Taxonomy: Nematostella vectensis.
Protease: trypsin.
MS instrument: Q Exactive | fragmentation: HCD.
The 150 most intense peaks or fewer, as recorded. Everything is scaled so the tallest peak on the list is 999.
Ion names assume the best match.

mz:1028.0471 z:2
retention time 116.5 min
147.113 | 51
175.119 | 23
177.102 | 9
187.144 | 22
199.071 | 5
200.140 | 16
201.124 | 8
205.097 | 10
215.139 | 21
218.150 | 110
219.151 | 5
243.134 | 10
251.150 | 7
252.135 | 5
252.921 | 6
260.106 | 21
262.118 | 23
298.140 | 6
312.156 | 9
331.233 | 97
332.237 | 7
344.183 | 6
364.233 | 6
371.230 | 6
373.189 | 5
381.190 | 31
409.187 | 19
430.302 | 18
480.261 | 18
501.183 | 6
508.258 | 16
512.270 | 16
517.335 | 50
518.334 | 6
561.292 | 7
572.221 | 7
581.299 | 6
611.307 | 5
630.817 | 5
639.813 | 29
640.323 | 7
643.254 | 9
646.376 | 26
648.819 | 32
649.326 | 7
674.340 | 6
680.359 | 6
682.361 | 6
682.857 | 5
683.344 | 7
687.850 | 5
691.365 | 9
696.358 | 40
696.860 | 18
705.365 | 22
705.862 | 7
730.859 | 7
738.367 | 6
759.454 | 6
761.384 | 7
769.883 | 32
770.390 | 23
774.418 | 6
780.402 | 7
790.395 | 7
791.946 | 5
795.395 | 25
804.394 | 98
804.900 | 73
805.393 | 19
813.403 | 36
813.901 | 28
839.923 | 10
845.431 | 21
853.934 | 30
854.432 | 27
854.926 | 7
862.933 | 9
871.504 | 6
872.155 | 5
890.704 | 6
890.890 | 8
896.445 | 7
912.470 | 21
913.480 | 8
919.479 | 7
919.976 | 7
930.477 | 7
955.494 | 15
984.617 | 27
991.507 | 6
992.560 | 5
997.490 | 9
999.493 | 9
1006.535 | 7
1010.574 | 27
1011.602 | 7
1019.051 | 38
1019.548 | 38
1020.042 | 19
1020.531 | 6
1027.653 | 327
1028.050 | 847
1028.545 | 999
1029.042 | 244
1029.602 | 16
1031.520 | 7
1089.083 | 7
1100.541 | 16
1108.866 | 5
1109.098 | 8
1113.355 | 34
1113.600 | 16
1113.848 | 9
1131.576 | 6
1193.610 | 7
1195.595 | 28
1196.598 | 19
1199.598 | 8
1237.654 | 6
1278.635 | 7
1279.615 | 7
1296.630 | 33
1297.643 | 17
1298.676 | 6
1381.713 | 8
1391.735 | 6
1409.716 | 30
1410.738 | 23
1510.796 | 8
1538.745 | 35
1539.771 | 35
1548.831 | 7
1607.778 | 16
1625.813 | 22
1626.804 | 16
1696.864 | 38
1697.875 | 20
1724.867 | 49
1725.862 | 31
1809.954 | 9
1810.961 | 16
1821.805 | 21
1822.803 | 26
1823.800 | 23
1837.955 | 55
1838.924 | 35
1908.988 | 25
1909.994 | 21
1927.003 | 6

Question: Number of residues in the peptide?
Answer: Residue count: 19.

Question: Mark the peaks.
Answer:
ion	m/z
y1	147.113
y2	218.150
y3	331.233
y4	430.302
y5	517.335
y6	646.376
y7	759.454
y14 2+	774.418
b2	205.097
b3	262.118
b4	409.187
b5	508.258
b8	912.470
b11	1195.595
b12	1296.630
b12 2+	648.819
b13	1409.716
b13 2+	705.365
b14	1538.745
b14 2+	769.883
b15	1625.813
b15 2+	813.403
b16	1724.867
b16 2+	862.933
b17	1837.955
b17 2+	919.479
b18	1908.988
y2-H2O	200.140
y2-NH3	201.124
y10-H2O	1010.574
b7-H2O	738.367
b12-H2O	1278.635
b12-NH3	1279.615
b12-H2O 2+	639.813
b13-H2O 2+	696.358
b14-NH3 2+	761.384
b15-H2O	1607.778
b15-H2O 2+	804.394
b16-H2O 2+	853.934
a2	177.102
a4	381.190
a5	480.261
a16	1696.864
a17	1809.954
precursor-H2O 2+	1019.051
precursor 2+	1028.050
int(TI-CO)	187.144
int(TI)	215.139
int(IE)	243.134
int(TIE)	344.183
int(SVLA)	371.230
int(PATIE)	512.270
y2 13C	219.151
y3 13C	332.237
y5 13C	518.334
b12 2+ 13C	649.326
b13-H2O 2+ 13C	696.860
b13 2+ 13C	705.862
b14 2+ 13C	770.390
b15-H2O 2+ 13C	804.900
b15 2+ 13C	813.901
b16-H2O 2+ 13C	854.432
b8 13C	913.480
b17 2+ 13C	919.976
precursor-H2O 2+ 13C	1019.548
precursor-H2O 2+ 13C2	1020.042
precursor 2+ 13C	1028.545
precursor 2+ 13C2	1029.042
b11 13C	1196.598
b12 13C	1297.643
b15 13C	1626.804
a16 13C	1697.875
b16 13C	1725.862
a17 13C	1810.961
b18 13C	1909.994

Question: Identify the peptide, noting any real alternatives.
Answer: GFGFVTFRDPATIESVLAK - 99%

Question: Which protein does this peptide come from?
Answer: RRM domain-containing protein (NEMVEDRAFT_v1g129741, A7SSE0), residues 56 to 74.

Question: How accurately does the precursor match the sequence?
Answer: Against the calculated m/z of 1028.0491, the error is -2.0 ppm.

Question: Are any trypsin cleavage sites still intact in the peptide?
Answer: 1, namely after R8.

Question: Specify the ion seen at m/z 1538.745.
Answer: What appears at m/z 1538.745 is b14, namely the first 14 residues (GFGFVTFRDPATIE), charge 1+.